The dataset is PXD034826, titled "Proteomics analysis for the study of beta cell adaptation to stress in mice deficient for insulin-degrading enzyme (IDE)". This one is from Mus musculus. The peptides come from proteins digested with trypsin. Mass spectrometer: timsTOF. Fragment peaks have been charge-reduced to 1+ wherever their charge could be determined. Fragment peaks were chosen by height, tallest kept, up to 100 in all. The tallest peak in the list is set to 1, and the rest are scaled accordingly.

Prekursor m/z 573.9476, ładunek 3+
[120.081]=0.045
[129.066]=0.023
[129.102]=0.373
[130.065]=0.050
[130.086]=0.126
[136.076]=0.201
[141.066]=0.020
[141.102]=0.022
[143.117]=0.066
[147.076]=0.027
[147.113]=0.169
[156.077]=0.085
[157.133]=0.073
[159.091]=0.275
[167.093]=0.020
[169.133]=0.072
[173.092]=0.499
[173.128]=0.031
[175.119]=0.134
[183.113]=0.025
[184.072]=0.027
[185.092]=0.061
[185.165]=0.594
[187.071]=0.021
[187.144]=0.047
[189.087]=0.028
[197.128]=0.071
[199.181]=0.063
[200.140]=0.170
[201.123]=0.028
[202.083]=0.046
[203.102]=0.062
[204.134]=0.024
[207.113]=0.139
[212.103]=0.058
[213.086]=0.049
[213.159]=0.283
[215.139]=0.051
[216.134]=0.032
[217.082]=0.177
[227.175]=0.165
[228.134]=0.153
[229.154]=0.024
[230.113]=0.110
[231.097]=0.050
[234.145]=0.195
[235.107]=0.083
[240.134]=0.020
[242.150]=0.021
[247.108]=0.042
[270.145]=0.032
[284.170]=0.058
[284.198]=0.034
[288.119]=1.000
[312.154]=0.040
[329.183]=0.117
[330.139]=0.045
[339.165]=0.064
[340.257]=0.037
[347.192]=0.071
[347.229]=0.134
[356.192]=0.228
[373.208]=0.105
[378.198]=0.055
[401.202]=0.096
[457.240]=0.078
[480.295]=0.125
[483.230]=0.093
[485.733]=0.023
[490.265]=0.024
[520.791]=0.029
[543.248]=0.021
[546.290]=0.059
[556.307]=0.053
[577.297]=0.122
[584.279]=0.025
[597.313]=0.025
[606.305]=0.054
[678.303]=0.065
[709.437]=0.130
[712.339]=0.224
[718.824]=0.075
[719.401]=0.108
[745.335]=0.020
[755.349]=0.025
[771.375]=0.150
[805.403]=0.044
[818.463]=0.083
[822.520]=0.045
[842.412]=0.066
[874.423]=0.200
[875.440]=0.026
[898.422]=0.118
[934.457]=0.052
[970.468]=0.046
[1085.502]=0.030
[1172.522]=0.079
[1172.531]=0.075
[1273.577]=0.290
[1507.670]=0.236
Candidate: LVAYTSDQAH(+57.02)SSVER (very likely, 90%)
Mods: carbamidomethylation on H10
Molecular formula: C72H114N22O27
Monoisotopic mass: 1718.8224 Da
Mass error: -0.8 ppm
Matched intensity: 24%
Bonds covered: 11 of 14
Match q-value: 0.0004
Measured neutral mass: 1718.821 Da
Ion assignments:
ion	m/z
imm Y	136.08
y1	175.12
a2	185.17
b2	213.16
b3	284.20
y8²⁺	485.73
y4	490.27
y9²⁺	543.25
y5	577.30
y12²⁺	718.82
y13-H2O²⁺	745.34
y6	771.38
y7	842.41
y8	970.47
y9	1085.50
y10	1172.53
y11	1273.58
y13	1507.67